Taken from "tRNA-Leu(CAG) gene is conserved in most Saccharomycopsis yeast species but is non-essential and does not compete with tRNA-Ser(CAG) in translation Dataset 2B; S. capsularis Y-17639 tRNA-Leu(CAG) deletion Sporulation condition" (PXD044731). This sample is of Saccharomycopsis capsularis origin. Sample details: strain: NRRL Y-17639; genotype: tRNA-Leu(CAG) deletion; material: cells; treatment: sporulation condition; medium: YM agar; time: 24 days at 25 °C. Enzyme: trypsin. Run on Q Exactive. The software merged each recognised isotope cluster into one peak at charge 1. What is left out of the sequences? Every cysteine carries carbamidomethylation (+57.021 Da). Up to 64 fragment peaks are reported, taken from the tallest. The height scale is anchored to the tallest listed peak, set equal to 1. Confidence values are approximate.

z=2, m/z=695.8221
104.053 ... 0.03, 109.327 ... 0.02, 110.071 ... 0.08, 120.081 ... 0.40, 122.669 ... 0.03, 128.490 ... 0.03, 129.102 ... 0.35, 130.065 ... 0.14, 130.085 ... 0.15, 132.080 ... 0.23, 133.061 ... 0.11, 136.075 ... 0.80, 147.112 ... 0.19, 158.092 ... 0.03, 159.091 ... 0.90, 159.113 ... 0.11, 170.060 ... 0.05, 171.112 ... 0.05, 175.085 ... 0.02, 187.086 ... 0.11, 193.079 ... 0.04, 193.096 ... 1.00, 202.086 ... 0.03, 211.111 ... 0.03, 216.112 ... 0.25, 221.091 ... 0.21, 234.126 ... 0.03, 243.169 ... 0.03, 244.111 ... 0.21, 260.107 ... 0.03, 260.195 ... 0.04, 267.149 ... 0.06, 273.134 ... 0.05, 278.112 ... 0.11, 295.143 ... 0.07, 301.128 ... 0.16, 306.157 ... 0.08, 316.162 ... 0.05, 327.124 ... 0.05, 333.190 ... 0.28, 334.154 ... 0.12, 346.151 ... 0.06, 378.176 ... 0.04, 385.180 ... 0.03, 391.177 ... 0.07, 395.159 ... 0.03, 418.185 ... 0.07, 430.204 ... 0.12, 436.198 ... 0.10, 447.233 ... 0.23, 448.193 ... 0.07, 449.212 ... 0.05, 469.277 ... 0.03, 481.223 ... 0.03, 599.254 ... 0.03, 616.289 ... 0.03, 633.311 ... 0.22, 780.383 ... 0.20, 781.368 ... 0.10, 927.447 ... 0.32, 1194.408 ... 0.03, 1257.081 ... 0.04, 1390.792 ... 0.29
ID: GYGWFFWNWK
Confidence: 0.99
Also possible: none
Chemical formula: C74H83N15O13; Calculated mass: 1389.6295 Da; Explained intensity: 70%; Cleavages seen: 8 of 9; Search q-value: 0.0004; Protein match: glucan 1,3-beta-glucosidase (DASC09_000600, A0AAV5QE68); Residues: 391-400; Observed mass: 1389.630 Da
What each peak is:
immonium F: 120.08
y(1)-H2O: 129.10
y(1)-NH3: 130.09
immonium Y: 136.08
y(1): 147.11
immonium W: 159.09
a(2): 193.10
b(2): 221.09
int(FF-CO): 267.15
int(WN-CO): 273.13
b(3): 278.11
int(FF): 295.14
int(WN): 301.13
int(WF-CO): 306.16
y(2)-NH3: 316.16
y(2): 333.19
int(WF): 334.15
int(GWF): 391.18
y(3)-NH3: 430.20
y(3): 447.23
int(FWN): 448.19
int(WFF): 481.22
y(4)-NH3: 616.29
y(4): 633.31
y(5): 780.38
y(6): 927.45